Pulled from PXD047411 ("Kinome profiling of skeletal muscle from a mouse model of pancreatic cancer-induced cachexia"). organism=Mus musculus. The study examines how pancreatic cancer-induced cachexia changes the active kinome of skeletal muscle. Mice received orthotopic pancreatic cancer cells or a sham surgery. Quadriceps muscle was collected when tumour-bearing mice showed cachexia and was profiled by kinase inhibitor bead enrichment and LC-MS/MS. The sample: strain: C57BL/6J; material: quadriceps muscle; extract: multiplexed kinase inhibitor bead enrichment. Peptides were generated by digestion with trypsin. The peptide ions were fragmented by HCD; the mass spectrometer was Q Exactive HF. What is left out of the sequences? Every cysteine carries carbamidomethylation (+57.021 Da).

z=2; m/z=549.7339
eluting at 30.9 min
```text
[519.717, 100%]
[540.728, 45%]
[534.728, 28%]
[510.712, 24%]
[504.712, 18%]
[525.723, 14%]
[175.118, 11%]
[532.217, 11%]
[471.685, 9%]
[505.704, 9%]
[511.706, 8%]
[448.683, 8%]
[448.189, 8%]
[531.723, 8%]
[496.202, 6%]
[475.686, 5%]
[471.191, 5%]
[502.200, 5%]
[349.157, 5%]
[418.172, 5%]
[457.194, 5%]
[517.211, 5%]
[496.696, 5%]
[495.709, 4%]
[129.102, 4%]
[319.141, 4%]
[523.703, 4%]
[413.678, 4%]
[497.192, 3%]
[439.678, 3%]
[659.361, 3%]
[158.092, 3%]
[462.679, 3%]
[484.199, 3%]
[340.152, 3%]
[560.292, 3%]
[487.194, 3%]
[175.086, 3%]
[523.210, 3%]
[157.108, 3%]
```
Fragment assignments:
157.108	y1-H2O
158.092	a2
175.118	y1
413.678	y6++
448.189	y7-H2O++
448.683	y7-NH3++
457.194	y7++
505.704	y8-NH3++
540.728	precursor-H2O++
560.292	y4
659.361	y5
Likeliest peptide: ANSEVAQWR with a calcium ion in place of two protons (+37.947 Da) (unlocalised)
Match confidence: 90%
Measured neutral mass: 1097.453 Da